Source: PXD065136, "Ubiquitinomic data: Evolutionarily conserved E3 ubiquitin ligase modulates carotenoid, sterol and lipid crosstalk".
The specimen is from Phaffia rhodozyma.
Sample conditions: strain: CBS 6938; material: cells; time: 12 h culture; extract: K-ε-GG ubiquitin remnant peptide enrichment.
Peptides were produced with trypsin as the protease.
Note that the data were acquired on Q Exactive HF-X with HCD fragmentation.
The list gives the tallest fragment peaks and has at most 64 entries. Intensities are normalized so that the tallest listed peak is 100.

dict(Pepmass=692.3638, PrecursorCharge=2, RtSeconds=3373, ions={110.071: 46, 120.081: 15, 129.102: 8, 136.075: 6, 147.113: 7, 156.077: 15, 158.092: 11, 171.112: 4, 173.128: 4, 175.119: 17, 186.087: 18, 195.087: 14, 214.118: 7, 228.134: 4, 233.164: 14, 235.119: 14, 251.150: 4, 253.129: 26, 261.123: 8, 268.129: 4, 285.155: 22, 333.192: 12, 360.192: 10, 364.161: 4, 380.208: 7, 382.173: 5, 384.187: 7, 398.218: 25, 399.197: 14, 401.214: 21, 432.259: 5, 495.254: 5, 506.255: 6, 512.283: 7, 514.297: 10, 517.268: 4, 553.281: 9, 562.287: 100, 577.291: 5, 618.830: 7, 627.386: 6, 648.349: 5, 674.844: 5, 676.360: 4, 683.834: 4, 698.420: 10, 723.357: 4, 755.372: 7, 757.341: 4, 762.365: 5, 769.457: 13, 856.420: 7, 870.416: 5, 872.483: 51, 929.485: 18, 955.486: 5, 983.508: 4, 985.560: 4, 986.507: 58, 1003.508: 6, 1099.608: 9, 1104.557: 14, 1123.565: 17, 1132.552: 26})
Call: FIHGC[Carbamidomethyl]AALLPER (confident, 99%)
Mods: carbamidomethylation on C5
Formula: C62H98N18O16S
Monoisotopic mass: 1382.7129 Da
Matched intensity: 53%
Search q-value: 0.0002
Protein match: Vacuolar transporter chaperone complex subunit 4 (A0A0F7SEC0)
Taxon: Phaffia rhodozyma
Stretches of unproven order: P10-E11
Peak labels:
175.119,y1
401.214,y3
514.297,y4
627.386,y5
698.420,y6
769.457,y7
929.485,y8
986.507,y9
1123.565,y10
562.287,y10^2
618.830,y11^2
398.218,b3
757.341,b7
983.508,b9
158.092,y1-NH3
384.187,y3-NH3
553.281,y10-H2O^2
380.208,b3-H2O
233.164,a2
195.087,int(HG)
251.150,int(IH)
110.071,imm H
120.081,imm F